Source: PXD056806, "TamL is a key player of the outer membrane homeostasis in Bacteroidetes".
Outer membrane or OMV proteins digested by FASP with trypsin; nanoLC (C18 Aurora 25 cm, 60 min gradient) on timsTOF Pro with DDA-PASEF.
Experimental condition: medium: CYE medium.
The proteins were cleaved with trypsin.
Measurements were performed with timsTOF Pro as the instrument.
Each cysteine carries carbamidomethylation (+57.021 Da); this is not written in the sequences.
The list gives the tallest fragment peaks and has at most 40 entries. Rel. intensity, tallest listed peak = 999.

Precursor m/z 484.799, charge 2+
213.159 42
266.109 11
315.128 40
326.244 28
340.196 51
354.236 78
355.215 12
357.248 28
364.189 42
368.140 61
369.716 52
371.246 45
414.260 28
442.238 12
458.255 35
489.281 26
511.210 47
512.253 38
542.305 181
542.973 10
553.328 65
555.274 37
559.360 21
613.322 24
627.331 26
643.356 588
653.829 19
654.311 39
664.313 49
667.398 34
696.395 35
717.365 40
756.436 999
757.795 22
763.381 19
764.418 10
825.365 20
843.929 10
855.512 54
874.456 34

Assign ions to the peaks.
371.246  y3 +PVR
542.305  y5 +GN
643.356  y6 +T
756.436  y7 +L
855.512  y8 +V
213.159  b2 +IV
326.244  b3 +L
369.716  y7-H2O(2+)

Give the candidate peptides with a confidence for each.
IVLTGNPVR
Conf.: 99%
Also possible: none in contention